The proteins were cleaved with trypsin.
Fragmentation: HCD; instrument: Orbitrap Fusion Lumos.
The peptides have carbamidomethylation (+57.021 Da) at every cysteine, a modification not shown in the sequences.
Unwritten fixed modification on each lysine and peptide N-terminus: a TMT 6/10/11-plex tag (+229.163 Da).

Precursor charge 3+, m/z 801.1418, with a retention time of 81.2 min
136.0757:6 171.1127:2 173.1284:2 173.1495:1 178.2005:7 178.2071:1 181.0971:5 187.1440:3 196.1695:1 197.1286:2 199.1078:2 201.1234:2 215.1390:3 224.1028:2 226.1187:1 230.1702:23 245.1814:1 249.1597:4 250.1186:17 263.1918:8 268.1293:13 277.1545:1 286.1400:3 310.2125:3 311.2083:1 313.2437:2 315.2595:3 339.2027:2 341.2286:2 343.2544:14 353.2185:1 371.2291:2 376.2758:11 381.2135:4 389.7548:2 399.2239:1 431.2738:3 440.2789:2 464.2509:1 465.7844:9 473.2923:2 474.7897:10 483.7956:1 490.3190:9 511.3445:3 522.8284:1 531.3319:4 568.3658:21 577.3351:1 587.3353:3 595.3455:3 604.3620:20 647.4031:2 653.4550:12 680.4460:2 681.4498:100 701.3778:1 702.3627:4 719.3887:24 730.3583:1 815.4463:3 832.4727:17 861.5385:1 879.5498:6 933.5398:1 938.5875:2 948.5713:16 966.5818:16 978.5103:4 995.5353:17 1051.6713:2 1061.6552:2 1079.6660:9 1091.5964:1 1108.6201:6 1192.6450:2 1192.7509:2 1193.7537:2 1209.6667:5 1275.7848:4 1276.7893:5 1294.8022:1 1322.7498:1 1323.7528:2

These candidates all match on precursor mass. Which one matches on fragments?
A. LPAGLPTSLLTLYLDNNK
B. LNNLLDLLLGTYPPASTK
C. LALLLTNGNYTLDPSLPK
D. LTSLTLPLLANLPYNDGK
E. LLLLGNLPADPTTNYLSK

LPAGLPTSLLTLYLDNNK, choice A.

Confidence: 99%
Peak identities:
  376.2758 y1
  490.3190 y2
  604.3620 y3
  719.3887 y4
  832.4727 y5
  995.5353 y6
  1108.6201 y7
  1209.6667 y8
  1322.7498 y9
  343.2544 b1
  511.3445 b3
  568.3658 b4
  681.4498 b5
  879.5498 b7
  966.5818 b8
  1079.6660 b9
  1192.7509 b10
  473.2923 y2-NH3
  587.3353 y3-NH3
  701.3778 y4-H2O
  702.3627 y4-NH3
  815.4463 y5-NH3
  978.5103 y6-NH3
  1091.5964 y7-NH3
  1192.6450 y8-NH3
  861.5385 b7-H2O
  948.5713 b8-H2O
  1061.6552 b9-H2O
  1275.7848 b11-H2O
  315.2595 a1
  653.4550 a5
  938.5875 a8
  1051.6713 a9
  171.1127 internal-GL
  173.1284 internal-SL-CO
  181.0971 internal-PT-H2O
  187.1440 internal-LT-CO
  197.1286 internal-LT-H2O
  199.1078 internal-PT
  201.1234 internal-SL
  215.1390 internal-LT
  226.1187 internal-PAG
  249.1597 internal-LY-CO
  268.1293 internal-PTS-H2O
  277.1545 internal-LY
  286.1400 internal-PTS
  339.2027 internal-PAGL
  399.2239 internal-LPTS
  136.0757 imm. Y
  230.1702 whole tag
  1193.7537 b10 isotope
  1276.7893 b11-H2O isotope
  1323.7528 y9 isotope